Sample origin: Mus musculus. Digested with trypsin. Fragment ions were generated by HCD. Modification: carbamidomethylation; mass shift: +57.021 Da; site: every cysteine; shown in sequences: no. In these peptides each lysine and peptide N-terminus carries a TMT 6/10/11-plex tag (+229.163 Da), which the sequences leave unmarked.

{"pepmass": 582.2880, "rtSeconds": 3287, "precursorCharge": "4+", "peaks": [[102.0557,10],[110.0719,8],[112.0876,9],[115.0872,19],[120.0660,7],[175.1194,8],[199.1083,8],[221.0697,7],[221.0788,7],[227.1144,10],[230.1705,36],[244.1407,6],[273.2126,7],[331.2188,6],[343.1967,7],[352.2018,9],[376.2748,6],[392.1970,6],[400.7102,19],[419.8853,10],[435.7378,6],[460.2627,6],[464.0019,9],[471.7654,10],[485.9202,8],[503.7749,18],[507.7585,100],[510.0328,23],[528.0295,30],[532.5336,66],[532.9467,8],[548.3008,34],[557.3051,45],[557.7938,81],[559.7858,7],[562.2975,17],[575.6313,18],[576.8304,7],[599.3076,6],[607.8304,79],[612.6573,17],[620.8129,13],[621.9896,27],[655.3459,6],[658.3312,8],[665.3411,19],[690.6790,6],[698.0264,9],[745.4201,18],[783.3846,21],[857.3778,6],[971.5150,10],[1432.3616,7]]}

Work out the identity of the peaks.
{"102.06": "y1-H2O", "112.09": "Imm-R-NH3", "120.07": "y1", "230.17": "tag ion", "331.22": "b1", "343.20": "b4-H3PO4²⁺", "400.71": "b5-H3PO4²⁺", "460.26": "b2", "507.76": "b7-H3PO4²⁺", "557.79": "precursor-H3PO4⁴⁺", "599.31": "y10-NH3²⁺", "607.83": "y10²⁺", "665.34": "y11²⁺", "698.03": "b15³⁺", "745.42": "y6", "971.52": "y8"}

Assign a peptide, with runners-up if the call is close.
TES[Phospho]RDVDSRPEIQRLDT [0.98]